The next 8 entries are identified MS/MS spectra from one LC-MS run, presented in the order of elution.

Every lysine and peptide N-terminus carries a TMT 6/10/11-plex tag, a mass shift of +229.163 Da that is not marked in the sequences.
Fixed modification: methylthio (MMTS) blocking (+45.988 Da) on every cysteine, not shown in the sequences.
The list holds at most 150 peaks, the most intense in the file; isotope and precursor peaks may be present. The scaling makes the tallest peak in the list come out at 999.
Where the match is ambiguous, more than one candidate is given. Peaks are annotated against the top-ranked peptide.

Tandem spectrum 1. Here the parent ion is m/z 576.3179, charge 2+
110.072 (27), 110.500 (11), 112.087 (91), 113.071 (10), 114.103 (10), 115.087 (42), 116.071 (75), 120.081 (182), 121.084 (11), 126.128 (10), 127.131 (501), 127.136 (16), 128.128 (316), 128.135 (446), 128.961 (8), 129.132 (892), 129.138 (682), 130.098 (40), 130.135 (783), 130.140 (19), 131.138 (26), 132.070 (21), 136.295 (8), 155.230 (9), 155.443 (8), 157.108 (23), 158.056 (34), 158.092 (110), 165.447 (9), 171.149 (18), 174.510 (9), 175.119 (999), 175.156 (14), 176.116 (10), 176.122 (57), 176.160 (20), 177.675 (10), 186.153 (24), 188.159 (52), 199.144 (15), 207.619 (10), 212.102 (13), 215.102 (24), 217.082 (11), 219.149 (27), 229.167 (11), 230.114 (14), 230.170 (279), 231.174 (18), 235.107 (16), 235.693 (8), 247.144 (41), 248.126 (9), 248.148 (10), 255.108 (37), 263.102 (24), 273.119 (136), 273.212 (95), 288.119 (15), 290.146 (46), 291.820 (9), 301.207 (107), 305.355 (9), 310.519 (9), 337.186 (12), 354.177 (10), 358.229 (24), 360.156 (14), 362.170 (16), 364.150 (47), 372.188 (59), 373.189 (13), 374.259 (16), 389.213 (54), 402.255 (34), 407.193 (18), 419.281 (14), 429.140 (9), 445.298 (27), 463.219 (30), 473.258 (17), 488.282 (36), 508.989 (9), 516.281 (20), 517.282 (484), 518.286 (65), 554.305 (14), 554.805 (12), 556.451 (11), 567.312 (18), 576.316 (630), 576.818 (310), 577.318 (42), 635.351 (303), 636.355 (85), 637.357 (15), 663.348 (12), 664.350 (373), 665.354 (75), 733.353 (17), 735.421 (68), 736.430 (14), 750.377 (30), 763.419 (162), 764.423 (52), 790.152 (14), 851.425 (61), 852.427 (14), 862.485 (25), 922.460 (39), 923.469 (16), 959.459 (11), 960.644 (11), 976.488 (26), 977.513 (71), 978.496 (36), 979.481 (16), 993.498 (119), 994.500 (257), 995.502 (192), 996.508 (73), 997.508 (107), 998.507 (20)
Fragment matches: y1 +R at 175.119, y2 +D at 290.146, y3 +V at 389.213, y4 +V at 488.282, y5 +F at 635.351, y6 +D at 750.377, y7 +T at 851.425, b1 +A at 301.207, b2 +T at 402.255, b3 +D at 517.282, b4 +F at 664.350, b5 +V at 763.419, b6 +V at 862.485, b7 +D at 977.513, y1-18 at 157.108, y1-17 at 158.092, y2-17 at 273.119, y3-17 at 372.188, y6-17 at 733.353, a1 at 273.212, a2 at 374.259, a4 at 636.355, a5 at 735.421, precursor-18^2 at 567.312, precursor^2 at 576.316, internal VV-28 at 171.149, internal VV at 199.144, internal VD at 215.102, internal TD at 217.082, internal FV-28 at 219.149, internal DF-28 at 235.107, internal FV at 247.144, internal DF at 263.102, internal DFV at 362.170, internal TDF at 364.150, internal TDFV at 463.219, immonium R-17 at 112.087, immonium F at 120.081, cleaved tag at 230.170, reporter at 126.128, reporter at 127.131, reporter at 127.136, reporter at 128.128, reporter at 128.135, reporter at 129.132, reporter at 129.138, reporter at 130.135, reporter at 130.140, reporter at 131.138, immonium F M+1 at 121.084, y1 M+1 at 176.122, cleaved tag M+1 at 231.174, internal FV M+1 at 248.148, y3-17 M+1 at 373.189, b3 M+1 at 518.286, precursor^2 M+1 at 576.818, precursor^2 M+2 at 577.318, a4 M+1 at 637.357, b4 M+1 at 665.354, a5 M+1 at 736.430, b5 M+1 at 764.423, y7 M+1 at 852.427
Proposed sequence: ATDFVVDR
Probability: 0.99
Runners-up: none in contention
Modified residues: only the fixed ones | Chemical formula: C48[13C]4H83N12[15N]O16 | Monoisotopic mass: 1150.6185 Da | Error: +2.4 ppm | Cleavages seen: 7 of 7 | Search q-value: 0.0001 | Measured neutral mass: 1150.621 Da

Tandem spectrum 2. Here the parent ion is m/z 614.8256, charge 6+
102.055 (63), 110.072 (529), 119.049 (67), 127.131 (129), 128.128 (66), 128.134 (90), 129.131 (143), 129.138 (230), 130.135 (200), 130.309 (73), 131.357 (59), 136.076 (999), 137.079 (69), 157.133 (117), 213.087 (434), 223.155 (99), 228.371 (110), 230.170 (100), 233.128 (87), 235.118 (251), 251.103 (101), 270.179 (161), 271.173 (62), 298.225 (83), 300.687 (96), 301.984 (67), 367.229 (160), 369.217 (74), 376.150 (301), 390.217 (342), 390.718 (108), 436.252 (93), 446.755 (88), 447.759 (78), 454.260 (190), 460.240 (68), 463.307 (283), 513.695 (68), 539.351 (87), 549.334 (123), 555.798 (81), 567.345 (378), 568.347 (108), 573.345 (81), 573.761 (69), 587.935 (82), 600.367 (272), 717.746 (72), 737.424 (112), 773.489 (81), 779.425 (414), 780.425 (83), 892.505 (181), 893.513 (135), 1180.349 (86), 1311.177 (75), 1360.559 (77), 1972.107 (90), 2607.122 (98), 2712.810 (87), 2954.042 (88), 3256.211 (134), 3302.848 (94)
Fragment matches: y2 +SK at 463.307, y3 +H at 600.367, y3^2 at 300.687, y4 +H at 737.424, y4^2 at 369.217, y7^2 +MEL at 555.798, b1 +H at 367.229, b2 +S at 454.260, b3 +L at 567.345, b5 +PD at 779.425, b5^2 at 390.217, b6 +L at 892.505, b6^2 at 446.755, y2-18^2 at 223.155, b2-18 at 436.252, b3-18 at 549.334, a3 at 539.351, internal PD at 213.087, internal PH at 235.118, internal PYD at 376.150, immonium E at 102.055, immonium H at 110.072, immonium Y at 136.076, cleaved tag at 230.170, reporter at 127.131, reporter at 128.128, reporter at 128.134, reporter at 129.131, reporter at 129.138, reporter at 130.135, immonium Y M+1 at 137.079, b5^2 M+1 at 390.718, b3 M+1 at 568.347, b5 M+1 at 780.425, b6 M+1 at 893.513
Proposed sequence: HSLPDLPYDYGALEPHINAQIMELHHSK
Probability: 0.90
Runners-up: none in contention
Modified residues: only the fixed ones | Chemical formula: C161[13C]8H257N41[15N]2O47S | Monoisotopic mass: 3682.8972 Da | Error: +3.5 ppm | Cleavages seen: 9 of 27 | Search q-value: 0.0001 | Measured neutral mass: 3682.910 Da

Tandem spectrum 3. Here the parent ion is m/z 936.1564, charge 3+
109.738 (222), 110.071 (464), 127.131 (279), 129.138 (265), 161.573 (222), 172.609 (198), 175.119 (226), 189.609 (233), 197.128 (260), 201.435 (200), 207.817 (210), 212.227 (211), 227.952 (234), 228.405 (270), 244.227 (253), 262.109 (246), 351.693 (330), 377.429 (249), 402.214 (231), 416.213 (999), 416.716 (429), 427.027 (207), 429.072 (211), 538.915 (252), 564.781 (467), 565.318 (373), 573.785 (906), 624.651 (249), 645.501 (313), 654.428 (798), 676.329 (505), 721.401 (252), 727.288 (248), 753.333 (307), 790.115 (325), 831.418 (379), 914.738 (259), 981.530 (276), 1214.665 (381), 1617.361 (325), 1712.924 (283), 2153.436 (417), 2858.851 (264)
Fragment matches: y1 +R at 175.119, y6 at 654.428, y12 at 1214.665, b3 +TFS at 565.318, b4^2 +H at 351.693, b5 +E at 831.418, b5^2 at 416.213, b8^2 +LSD at 573.785, b8-18^2 at 564.781, internal VP at 197.128, immonium H at 110.071, reporter at 127.131, reporter at 129.138, b5^2 M+1 at 416.716
Proposed sequence: TFSHELSDFGLESSTGEVPVVAIR
Probability: 0.90
Runners-up: none in contention
Modified residues: only the fixed ones | Chemical formula: C122[13C]4H197N30[15N]O41 | Monoisotopic mass: 2805.4388 Da | Error: +3.1 ppm | Cleavages seen: 7 of 23 | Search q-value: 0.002 | Measured neutral mass: 2805.447 Da

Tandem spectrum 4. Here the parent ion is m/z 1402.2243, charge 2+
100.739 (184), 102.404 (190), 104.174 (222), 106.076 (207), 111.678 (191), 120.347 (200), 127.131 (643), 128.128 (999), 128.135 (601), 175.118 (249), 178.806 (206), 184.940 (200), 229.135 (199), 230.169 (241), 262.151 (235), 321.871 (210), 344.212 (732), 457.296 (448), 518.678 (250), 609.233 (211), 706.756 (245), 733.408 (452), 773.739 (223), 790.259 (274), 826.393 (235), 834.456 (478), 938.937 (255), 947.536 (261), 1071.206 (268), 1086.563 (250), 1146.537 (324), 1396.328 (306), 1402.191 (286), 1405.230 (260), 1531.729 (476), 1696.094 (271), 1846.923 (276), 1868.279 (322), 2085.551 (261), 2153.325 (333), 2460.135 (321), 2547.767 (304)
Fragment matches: y1 +R at 175.118, y2 +S at 262.151, y11 at 1146.537, y15 at 1531.729, b1 +N at 344.212, b2 +L at 457.296, b4 +FE at 733.408, b5 +T at 834.456, b6 +L at 947.536, cleaved tag at 230.169, reporter at 127.131, reporter at 128.128, reporter at 128.135
Proposed sequence: NLFETLPLDSIGQGEPSTLGNESR
Probability: 0.90
Runners-up: none in contention
Modified residues: only the fixed ones | Chemical formula: C118[13C]4H196N31[15N]O43 | Monoisotopic mass: 2802.4239 Da | Error: +3.6 ppm | Cleavages seen: 9 of 23 | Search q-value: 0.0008 | Measured neutral mass: 2802.434 Da

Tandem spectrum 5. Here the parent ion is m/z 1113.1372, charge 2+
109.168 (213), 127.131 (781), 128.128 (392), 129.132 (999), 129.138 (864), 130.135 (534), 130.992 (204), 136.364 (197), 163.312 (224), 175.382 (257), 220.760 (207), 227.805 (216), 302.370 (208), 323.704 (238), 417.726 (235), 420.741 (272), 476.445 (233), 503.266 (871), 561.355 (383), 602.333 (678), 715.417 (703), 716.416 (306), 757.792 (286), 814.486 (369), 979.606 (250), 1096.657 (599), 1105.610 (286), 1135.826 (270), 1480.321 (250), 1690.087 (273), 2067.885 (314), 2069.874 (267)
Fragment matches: y4 at 561.355, y9 at 1096.657, b3 +DSA at 503.266, b4 +V at 602.333, b5 +L at 715.417, b6 +V at 814.486, reporter at 127.131, reporter at 128.128, reporter at 129.132, reporter at 129.138, reporter at 130.135, b5 M+1 at 716.416
Proposed sequence: DSAVLVWEPPIIDGGAK
Probability: 0.90
Runners-up: none in contention
Modified residues: only the fixed ones | Chemical formula: C97[13C]8H167N21[15N]2O29 | Monoisotopic mass: 2224.2509 Da | Error: +4.0 ppm | Cleavages seen: 6 of 16 | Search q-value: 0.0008 | Measured neutral mass: 2224.260 Da

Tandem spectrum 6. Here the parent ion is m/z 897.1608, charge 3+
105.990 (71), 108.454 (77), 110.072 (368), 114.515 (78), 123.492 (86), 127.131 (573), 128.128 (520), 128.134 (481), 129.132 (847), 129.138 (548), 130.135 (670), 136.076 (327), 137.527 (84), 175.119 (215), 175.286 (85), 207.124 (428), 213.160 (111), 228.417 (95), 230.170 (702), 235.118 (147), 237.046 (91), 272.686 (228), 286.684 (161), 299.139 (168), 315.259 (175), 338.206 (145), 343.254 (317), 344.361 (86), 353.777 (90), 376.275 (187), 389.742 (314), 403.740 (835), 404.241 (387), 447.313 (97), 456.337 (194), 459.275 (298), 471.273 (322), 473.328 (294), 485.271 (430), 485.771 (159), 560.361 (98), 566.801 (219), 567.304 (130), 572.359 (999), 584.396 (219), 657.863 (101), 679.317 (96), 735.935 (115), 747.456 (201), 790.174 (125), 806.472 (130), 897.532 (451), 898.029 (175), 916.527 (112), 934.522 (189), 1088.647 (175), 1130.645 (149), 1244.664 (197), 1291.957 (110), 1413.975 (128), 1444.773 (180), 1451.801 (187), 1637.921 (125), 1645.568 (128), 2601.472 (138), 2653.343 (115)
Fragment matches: y1 +R at 175.119, y8 at 916.527, y11 +DVN at 1244.664, y13 +SI at 1444.773, b2 +QT at 459.275, b3 +I at 572.359, b5 +PH at 806.472, b5^2 at 403.740, b6^2 +Y at 485.271, b7^2 +Y at 566.801, immonium H at 110.072, immonium Y at 136.076, cleaved tag at 230.170, reporter at 127.131, reporter at 128.128, reporter at 128.134, reporter at 129.132, reporter at 129.138, reporter at 130.135, b5^2 M+1 at 404.241, b6^2 M+1 at 485.771, b7^2 M+1 at 567.304
Proposed sequence: QTIPHYYLSIDVNMGEVLLVR
Probability: 0.90
Runners-up: none in contention
Modified residues: only the fixed ones | Chemical formula: C120[13C]4H198N29[15N]O34S | Monoisotopic mass: 2688.4512 Da | Error: +3.5 ppm | Cleavages seen: 9 of 20 | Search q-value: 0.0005 | Measured neutral mass: 2688.461 Da

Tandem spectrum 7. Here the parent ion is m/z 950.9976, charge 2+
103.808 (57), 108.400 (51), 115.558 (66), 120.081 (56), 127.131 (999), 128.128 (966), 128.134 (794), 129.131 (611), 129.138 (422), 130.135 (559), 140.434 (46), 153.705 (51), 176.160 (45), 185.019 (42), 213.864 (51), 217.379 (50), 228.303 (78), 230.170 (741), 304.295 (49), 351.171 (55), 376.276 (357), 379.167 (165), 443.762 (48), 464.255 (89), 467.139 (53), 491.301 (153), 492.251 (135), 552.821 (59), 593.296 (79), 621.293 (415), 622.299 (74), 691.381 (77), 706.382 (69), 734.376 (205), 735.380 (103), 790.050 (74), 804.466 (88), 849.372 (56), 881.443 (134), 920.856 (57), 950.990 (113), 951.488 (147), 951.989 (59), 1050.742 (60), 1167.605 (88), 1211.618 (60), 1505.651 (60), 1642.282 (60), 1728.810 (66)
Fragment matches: y1 +K at 376.276, y2 +D at 491.301, y4 +AE at 691.381, y5 +L at 804.466, y8 +FSE at 1167.605, b1 +C at 379.167, b2 +L at 492.251, b3 +E at 621.293, b4 +L at 734.376, b5 +F at 881.443, a1 at 351.171, a2 at 464.255, a3 at 593.296, a4 at 706.382, precursor^2 at 950.990, immonium F at 120.081, cleaved tag at 230.170, reporter at 127.131, reporter at 128.128, reporter at 128.134, reporter at 129.131, reporter at 129.138, reporter at 130.135, b3 M+1 at 622.299, b4 M+1 at 735.380, precursor^2 M+1 at 951.488, precursor^2 M+2 at 951.989
Proposed sequence: CLELFSELAEDK
Probability: 0.99
Runners-up: none in contention
Modified residues: only the fixed ones | Chemical formula: C78[13C]8H139N15[15N]2O26S2 | Monoisotopic mass: 1899.9728 Da | Error: +4.1 ppm | Cleavages seen: 9 of 11 | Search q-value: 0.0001 | Measured neutral mass: 1899.981 Da

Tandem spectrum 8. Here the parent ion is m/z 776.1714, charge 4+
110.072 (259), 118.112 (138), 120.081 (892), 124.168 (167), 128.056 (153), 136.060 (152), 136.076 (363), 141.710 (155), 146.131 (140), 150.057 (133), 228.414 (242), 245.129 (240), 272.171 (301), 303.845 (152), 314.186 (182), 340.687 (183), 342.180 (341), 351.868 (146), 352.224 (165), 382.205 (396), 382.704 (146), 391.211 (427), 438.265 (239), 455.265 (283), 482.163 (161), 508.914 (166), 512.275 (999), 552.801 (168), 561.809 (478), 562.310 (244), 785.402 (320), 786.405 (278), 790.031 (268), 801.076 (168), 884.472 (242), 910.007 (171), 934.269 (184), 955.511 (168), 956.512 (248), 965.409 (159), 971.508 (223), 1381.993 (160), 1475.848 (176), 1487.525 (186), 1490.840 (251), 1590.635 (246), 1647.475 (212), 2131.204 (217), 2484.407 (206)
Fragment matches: y2 +PR at 272.171, y7 at 785.402, y8 +V at 884.472, y9 +A at 955.511, b2 +AH at 438.265, b4^2 +QN at 340.687, b5^2 +T at 391.211, b7^2 +LE at 512.275, b8^2 +V at 561.809, b5-18^2 at 382.205, b8-18^2 at 552.801, internal PF at 245.129, internal PPF at 342.180, internal PPFL at 455.265, immonium H at 110.072, immonium F at 120.081, immonium Y at 136.076, b5-18^2 M+1 at 382.704, b8^2 M+1 at 562.310, y7 M+1 at 786.405
Proposed sequence: AHQNTLEVYPPFLFFLAVGGVYHPR
Probability: 0.90
Runners-up: none in contention
Modified residues: only the fixed ones | Chemical formula: C147[13C]4H218N35[15N]O35 | Monoisotopic mass: 3100.6490 Da | Error: +2.4 ppm | Cleavages seen: 9 of 24 | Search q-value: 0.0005 | Measured neutral mass: 3100.656 Da

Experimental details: The sample was obtained from Oryctolagus cuniculus. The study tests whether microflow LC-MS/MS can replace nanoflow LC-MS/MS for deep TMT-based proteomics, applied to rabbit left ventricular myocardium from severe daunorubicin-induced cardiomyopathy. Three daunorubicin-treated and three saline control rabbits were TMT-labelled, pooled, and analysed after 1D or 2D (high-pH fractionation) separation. Sample details: strain: New Zealand White; material: left ventricular myocardium; tmt channels: daunorubicin-treated and saline control, 3 animals each. The protein sample was treated with trypsin for digestion. The measurements used Q Exactive as the mass spectrometer and HCD for fragmentation.